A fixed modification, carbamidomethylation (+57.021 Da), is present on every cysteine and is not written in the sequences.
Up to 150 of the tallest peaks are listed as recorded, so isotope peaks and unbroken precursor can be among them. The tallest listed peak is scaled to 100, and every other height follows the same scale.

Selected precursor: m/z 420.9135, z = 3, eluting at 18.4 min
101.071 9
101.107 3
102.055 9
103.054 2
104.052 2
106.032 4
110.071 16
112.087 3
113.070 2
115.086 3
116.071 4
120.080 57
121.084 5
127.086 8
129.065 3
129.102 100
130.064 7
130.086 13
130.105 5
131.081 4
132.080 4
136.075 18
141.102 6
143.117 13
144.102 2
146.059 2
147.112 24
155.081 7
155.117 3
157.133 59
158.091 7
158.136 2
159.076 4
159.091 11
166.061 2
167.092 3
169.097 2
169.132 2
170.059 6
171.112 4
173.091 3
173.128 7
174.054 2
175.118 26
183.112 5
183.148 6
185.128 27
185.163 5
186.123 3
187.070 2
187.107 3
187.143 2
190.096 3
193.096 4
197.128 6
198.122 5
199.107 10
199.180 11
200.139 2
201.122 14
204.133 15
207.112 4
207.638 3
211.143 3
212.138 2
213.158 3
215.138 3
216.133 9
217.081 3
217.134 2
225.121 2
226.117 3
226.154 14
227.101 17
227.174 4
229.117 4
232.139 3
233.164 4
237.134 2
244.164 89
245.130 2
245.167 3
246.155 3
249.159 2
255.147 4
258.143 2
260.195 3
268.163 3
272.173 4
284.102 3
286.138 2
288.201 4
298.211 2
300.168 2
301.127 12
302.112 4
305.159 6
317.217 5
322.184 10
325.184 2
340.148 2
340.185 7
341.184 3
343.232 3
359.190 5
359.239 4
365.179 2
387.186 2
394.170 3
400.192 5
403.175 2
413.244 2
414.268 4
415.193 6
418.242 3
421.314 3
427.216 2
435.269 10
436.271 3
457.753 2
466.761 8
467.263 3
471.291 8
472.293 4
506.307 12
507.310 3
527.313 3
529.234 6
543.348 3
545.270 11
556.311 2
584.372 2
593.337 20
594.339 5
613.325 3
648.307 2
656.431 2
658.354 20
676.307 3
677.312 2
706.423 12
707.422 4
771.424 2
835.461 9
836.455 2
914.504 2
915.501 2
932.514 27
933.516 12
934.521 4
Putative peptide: ISKPELSALFR
Reliability: very high
Runners-up: none
Formula: C58H97N15O16
Calculated mass: 1259.7238 Da
Share of listed intensity explained: 27%
Bonds covered: 9 of 10
Precursor neutral mass: 1259.719 Da
Residues whose order the peaks leave open: I1-S2
Fragment ions:
imm(K)	101.107
imm(E)	102.055
imm(R-NH3)	112.087
imm(F)	120.080
imm(F) iso1	121.084
y1-NH3+	158.091
a2+	173.128
y1+	175.118
b2-H2O+	183.112
b2+	201.122
y2-NH3+	305.159
y2+	322.184
int(PEL)	340.185
int(PELS)	427.216
y3+	435.269
y3+ iso1	436.271
y8-H2O++	457.753
y8++	466.761
y8++ iso1	467.263
y4+	506.307
y4+ iso1	507.310
y5+	593.337
y5+ iso1	594.339
y6+	706.423
y6+ iso1	707.422
y7+	835.461
y8-H2O+	914.504
y8-H2O+ iso1	915.501
y8+	932.514
y8+ iso1	933.516
y8+ iso2	934.521

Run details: Digestion protease: trypsin. Precursors were fragmented using HCD; instrument: Q Exactive HF.